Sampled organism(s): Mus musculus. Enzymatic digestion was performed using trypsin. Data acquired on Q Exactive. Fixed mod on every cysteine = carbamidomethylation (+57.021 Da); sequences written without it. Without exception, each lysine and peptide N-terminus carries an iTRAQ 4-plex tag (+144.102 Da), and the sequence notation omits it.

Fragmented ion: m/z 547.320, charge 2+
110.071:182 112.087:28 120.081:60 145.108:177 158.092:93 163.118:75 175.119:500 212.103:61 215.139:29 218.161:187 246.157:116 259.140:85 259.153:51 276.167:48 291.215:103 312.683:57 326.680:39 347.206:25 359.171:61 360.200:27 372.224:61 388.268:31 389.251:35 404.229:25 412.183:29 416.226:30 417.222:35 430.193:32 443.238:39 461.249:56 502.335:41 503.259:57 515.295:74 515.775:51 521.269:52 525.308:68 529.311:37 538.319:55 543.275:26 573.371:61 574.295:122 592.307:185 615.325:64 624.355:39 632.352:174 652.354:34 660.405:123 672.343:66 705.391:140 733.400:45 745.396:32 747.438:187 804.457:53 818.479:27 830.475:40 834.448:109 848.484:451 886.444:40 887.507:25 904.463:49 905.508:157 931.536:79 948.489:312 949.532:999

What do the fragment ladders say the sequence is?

The 2+ precursor ion, m/z 547.320, has neutral mass 1092.625 Da.

y ladder, read from the C-terminal end, beginning with water plus a proton (19.018):
y1 175.119: +156.101 = R
y2 276.167: +101.048 = T
y3 389.251: +113.084 = L/I
y4 502.335: +113.084 = L/I
y5 573.371: +71.036 = A
y6 660.405: +87.034 = S
y7 747.438: +87.033 = S
y8 848.484: +101.046 = T
Intact peptide (MH+) less the final y ion: 245.15 = T with the terminal +144.10

The b series goes from the N-terminus, and its starting value is a proton (1.007):
b1 246.157: +245.150 = T with the terminal +144.10
b2 347.206: +101.049 = T
b4 521.269: +174.063 = a mass that would fit S + S
b5 592.307: +71.038 = A
b6 705.391: +113.084 = L/I
b7 818.479: +113.088 = L/I
The gap from the last b ion to the whole peptide (MH+, less water) is 257.14, which corresponds to tentatively R + T, order unknown

The peptide assignment is TTSSALLTR, for which the calculated mass is 1092.626 Da. The steps do not tell L from I, so the letters chosen there are not shown by the ladders.

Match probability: 0.99
Peak labels:
ion	m/z
Imm-R-NH3	112.087
cleaved tag	145.108
y1-NH3	158.092
y1	175.119
internal LT	215.139
a1	218.161
b1	246.157
y2-NH3	259.140
y2	276.167
b2	347.206
y3-NH3	372.224
y3	389.251
b3-H2O	416.226
y4	502.335
b4-H2O	503.259
b4	521.269
precursor-H2O++	538.319
y5	573.371
b5-H2O	574.295
b5	592.307
y6	660.405
b6	705.391
y7	747.438
b7	818.479
y8-H2O	830.475
y8	848.484